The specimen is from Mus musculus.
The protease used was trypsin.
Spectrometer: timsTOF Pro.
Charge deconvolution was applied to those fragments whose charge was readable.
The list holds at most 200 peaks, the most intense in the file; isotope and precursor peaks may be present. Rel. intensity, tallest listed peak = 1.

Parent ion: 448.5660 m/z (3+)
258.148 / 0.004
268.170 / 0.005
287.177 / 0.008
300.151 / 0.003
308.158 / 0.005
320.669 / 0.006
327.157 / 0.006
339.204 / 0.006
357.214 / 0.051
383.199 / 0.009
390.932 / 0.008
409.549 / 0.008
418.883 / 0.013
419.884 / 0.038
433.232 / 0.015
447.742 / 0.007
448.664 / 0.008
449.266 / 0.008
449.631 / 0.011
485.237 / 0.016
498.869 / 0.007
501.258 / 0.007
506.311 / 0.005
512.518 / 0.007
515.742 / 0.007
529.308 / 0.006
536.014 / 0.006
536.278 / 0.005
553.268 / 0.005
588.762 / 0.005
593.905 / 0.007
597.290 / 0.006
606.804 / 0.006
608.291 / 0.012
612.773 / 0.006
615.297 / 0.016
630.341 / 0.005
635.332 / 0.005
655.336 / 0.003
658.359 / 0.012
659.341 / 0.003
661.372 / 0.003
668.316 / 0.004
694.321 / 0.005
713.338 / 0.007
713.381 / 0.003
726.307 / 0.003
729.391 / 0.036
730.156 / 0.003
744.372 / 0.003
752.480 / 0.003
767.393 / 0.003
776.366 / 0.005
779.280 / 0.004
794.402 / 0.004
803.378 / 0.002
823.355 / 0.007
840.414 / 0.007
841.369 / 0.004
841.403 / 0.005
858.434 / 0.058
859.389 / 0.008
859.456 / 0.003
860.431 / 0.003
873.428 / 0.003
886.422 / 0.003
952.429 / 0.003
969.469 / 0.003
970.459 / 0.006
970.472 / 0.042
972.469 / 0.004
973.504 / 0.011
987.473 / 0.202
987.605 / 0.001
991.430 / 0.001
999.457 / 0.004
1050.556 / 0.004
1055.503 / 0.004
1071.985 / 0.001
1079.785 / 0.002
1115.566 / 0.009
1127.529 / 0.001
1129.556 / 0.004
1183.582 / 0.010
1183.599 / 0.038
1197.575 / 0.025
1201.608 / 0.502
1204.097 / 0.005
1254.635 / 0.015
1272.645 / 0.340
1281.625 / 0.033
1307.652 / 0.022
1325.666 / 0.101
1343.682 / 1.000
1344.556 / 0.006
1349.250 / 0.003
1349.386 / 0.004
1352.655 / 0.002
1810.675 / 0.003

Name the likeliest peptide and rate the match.
1. AAK[+86.0368]EEAERPEK (strong, 85%)
2. something unlisted (very weak, 15%)

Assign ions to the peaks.
m/z 529.308: y4
m/z 658.359: y5
m/z 729.391: y6
m/z 858.434: y7
m/z 987.473: y8
m/z 1201.608: y9
m/z 1272.645: y10
m/z 357.214: b3
m/z 615.297: b5
m/z 1197.575: b10
m/z 258.148: y2-H2O
m/z 840.414: y7-H2O
m/z 841.403: y7-NH3
m/z 969.469: y8-H2O
m/z 485.237: y8-H2O²⁺
m/z 1183.599: y9-H2O
m/z 1254.635: y10-H2O
m/z 339.204: b3-H2O
m/z 597.290: b5-H2O
m/z 1343.682: p

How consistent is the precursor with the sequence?
The computed m/z is 448.5649; the error is therefore +2.5 ppm.

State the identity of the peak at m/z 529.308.
Peak m/z 529.308 -> y4: the last 4 residues (RPEK), charge 1+.